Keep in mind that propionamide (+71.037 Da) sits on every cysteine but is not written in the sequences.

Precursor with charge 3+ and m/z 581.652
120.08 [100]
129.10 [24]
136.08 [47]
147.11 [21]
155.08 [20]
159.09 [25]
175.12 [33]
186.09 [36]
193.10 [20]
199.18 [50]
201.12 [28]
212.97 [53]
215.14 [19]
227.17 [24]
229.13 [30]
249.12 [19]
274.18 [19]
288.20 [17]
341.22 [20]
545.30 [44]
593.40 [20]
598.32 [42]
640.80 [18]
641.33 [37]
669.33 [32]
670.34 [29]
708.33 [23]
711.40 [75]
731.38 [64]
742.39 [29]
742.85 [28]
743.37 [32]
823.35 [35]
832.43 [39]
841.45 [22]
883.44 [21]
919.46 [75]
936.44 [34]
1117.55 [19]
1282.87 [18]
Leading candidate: SKDLPGIISTWQELR (almost certain)
Modifications: none
Elemental formula: C78H127N21O24
Intensity explained: 31%
Precursor neutral mass: 1741.934 Da
Order not shown by the fragments: S1-G6, Q12-E13
Marked peaks: 159.09 (immonium W); 175.12 (y1); 288.20 (y2); 545.30 (y4); 598.32 (b6); 711.40 (b7); 731.38 (y5); 832.43 (y6); 919.46 (y7)
Probable second peptide in the scan: GAGAFGYFEVTHDITR, charge 3, m/z 580.95; its peaks: 186.09 (b3); 641.33 (y5); 742.39 (y6); 841.45 (y7)

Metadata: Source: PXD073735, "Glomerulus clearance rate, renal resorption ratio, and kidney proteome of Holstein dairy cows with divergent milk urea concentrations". The sample originates from Bos taurus. Recorded for this sample: strain: German Holstein; material: kidney cortex and medulla; medium: total mixed ration, 15% crude protein. Cleavage enzyme: trypsin. Recorded on Q Exactive HF.